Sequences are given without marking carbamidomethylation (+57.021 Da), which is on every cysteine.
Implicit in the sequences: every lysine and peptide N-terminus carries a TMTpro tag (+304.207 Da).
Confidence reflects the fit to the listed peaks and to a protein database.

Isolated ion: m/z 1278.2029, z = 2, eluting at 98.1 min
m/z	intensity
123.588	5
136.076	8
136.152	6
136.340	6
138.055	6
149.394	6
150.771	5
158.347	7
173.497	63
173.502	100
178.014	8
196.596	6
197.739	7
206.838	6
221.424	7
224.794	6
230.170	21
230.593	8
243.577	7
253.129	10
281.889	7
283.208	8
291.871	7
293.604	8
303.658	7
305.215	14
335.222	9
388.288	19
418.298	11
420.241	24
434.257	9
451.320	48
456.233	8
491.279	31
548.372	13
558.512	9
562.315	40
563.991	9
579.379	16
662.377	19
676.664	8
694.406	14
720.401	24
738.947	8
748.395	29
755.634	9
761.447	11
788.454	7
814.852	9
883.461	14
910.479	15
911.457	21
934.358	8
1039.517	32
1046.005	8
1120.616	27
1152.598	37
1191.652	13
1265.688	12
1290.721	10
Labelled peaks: 136.076 = immonium Y | 305.215 = tag ion | 420.241 = b1 | 451.320 = y1 | 491.279 = b2 | 562.315 = b3 | 579.379 = y2 | 694.406 = y3 | 720.401 = a4 | 748.395 = b4 | 883.461 = a5 | 910.479 = y5 | 911.457 = b5 | 1039.517 = b6 | 1120.616 = y7 | 1152.598 = b7 | 1191.652 = y8 | 1265.688 = b8 | 1290.721 = y9
Peptide matches: {"DAAWYQLLVAPLSEDQK": "99%"}
Mods: only the fixed ones
Precursor error: -0.6 ppm
Backbone bonds with an ion: 14 of 16
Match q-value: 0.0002
Source protein: Importin 8 (Ipo8, A0A0G2K6J6)
Protein positions: 971-987
Organism: Rattus norvegicus
Neutral mass: 2554.391 Da

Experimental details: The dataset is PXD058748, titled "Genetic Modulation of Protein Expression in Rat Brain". Origin (species): Rattus norvegicus. Proteins were cut into peptides with trypsin. Fragmentation: HCD; instrument: Orbitrap Fusion.